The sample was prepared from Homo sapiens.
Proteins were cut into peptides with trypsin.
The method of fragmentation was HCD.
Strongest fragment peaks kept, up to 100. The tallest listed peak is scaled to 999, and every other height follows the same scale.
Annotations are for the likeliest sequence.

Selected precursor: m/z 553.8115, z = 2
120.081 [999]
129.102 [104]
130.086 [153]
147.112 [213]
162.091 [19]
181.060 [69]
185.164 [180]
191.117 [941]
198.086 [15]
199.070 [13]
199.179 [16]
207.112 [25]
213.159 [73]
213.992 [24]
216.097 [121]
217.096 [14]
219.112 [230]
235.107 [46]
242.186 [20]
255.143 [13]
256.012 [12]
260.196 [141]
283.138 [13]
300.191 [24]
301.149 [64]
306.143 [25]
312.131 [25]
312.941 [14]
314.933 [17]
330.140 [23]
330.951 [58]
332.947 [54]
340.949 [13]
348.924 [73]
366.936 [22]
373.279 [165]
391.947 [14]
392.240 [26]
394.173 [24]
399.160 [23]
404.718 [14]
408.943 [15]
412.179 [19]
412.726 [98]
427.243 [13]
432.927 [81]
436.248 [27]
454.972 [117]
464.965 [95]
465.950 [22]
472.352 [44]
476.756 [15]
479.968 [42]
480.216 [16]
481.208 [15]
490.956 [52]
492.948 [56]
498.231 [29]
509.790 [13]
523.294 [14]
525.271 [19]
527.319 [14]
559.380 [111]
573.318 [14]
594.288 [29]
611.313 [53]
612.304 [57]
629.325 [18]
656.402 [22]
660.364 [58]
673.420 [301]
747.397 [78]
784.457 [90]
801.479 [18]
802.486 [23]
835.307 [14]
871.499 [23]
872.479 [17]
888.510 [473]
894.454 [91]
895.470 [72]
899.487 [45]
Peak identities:
y1 +K: 147.112
y2 +I: 260.196
y3 +L: 373.279
y4 +V: 472.352
y5 +S: 559.380
y6 +N: 673.420
y7 +Q: 801.479
y8 +S: 888.510
b2 +AF: 219.112
b3 +S: 306.143
y1-H2O: 129.102
y1-NH3: 130.086
y2-H2O: 242.186
y7-NH3: 784.457
y7-H2O^2: 392.240
y8-NH3^2: 436.248
a2: 191.117
internal-VL-CO: 185.164
internal-SQ-H2O: 198.086
internal-FS-CO: 207.112
internal-VL: 213.159
internal-SQ: 216.097
internal-FS-H2O: 217.096
internal-FS: 235.107
internal-NSV-H2O: 283.138
internal-SVL: 300.191
internal-NSV: 301.149
internal-SQN-H2O: 312.131
internal-SQN: 330.140
Imm-F: 120.081
Best candidate: AFSQNSVLIK
Posterior probability: 99%
PTMs: none
Formula: C50H83N13O15
Calculated monoisotopic mass: 1105.6132 Da
Matched intensity: 72%
Cleavages seen: 8 of 9
From protein: Zinc finger protein 662 (ZNF662, Q6ZS27)
Residues: 396-405
Protein's organism: Homo sapiens
Residues the ladder does not order: A1-F2